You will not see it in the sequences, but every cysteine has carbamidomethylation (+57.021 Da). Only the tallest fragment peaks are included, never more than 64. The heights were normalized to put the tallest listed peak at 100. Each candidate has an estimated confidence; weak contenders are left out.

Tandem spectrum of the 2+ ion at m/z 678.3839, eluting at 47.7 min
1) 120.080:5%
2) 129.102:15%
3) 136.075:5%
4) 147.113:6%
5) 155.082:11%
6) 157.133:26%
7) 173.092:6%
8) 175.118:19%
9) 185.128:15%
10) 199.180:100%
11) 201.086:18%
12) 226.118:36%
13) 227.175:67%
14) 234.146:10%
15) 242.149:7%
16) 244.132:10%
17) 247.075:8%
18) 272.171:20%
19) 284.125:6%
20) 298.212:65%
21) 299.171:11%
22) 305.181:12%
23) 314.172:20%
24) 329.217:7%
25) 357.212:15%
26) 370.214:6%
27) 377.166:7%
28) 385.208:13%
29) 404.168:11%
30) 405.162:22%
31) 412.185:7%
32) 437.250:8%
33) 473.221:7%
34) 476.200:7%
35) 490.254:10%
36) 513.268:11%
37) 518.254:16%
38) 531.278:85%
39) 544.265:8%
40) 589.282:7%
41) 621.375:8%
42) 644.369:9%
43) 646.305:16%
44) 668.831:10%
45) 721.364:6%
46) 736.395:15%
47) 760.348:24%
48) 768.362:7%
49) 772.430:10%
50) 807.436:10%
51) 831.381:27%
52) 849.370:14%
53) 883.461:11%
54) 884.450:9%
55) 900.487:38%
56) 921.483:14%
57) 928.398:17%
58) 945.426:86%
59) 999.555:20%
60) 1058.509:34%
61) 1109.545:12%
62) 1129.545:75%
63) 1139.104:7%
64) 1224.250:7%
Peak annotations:
y1+ 147.113
y6+ 644.369
y7+ 772.430
y8+ 900.487
y9+ 999.555
b2+ 173.092
b3+ 244.132
b4+ 357.212
y1-H2O+ 129.102
y8-NH3+ 883.461
b2-H2O+ 155.082
b3-H2O+ 226.118
a4+ 329.217
Putative peptide: ATALVQQVQQAAK 99%
Mods: none | Order not fixed by the main ion series: A1-T2, V8-A12
Probable co-eluting peptide: LIAINANDPEASK, 2+, precursor 678.36. Ions: b2+ 227.175, y2+ 234.146, b3+ 298.212, y3+ 305.181, y5+ 531.278, y6+ 646.305, y7+ 760.348, y8+ 831.381, y9+ 945.426, y10+ 1058.509, y11+ 1129.545

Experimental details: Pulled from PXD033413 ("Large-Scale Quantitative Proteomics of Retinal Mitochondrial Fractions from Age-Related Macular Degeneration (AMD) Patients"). In terms of species, the sample is from Homo sapiens. The sample: material: retinal pigment epithelium, organelle-enriched fraction; clinical group: no AMD (Minnesota Grading System stage 1). Peptides were generated by digestion with trypsin. Data acquired on Orbitrap Fusion Lumos.